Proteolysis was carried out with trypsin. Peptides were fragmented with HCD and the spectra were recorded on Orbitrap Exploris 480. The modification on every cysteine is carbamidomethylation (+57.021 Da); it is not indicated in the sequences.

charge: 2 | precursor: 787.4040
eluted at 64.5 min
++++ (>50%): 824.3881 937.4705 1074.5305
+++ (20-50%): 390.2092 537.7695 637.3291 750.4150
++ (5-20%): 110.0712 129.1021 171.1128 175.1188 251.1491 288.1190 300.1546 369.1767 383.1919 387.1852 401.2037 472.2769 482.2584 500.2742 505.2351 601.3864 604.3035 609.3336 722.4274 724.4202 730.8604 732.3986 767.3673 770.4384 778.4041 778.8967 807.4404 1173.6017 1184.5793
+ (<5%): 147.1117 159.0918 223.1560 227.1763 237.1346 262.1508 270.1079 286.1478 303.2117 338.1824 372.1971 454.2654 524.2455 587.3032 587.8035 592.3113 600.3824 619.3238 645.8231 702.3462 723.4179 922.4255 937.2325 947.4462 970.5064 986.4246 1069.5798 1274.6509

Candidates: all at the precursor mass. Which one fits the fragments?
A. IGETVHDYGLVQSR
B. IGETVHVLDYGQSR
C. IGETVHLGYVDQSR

Option: C; peptide: IGETVHLGYVDQSR.

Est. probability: 0.99
Matched peaks: 175.1188 y1 +R; 262.1508 y2 +S; 390.2092 y3 +Q; 505.2351 y4 +D; 604.3035 y5 +V; 767.3673 y6 +Y; 824.3881 y7 +G; 937.4705 y8 +L; 1074.5305 y9 +H; 537.7695 y9^2; 1173.6017 y10 +V; 587.3032 y10^2; 1274.6509 y11 +T; 702.3462 y12^2 +E; 730.8604 y13^2 +G; 171.1128 b2 +IG; 300.1546 b3 +E; 401.2037 b4 +T; 500.2742 b5 +V; 637.3291 b6 +H; 750.4150 b7 +L; 807.4404 b8 +G; 970.5064 b9 +Y; 372.1971 y3-H2O; 383.1919 b4-H2O; 482.2584 b5-H2O; 619.3238 b6-H2O; 732.3986 b7-H2O; 472.2769 a5; 609.3336 a6; 778.4041 precursor-H2O^2; 223.1560 internal HL-CO; 237.1346 internal VH; 251.1491 internal HL; 270.1079 internal GET-H2O; 288.1190 internal GET; 338.1824 internal TVH; 387.1852 internal GETV; 110.0712 H immonium; 587.8035 y10^2 M+1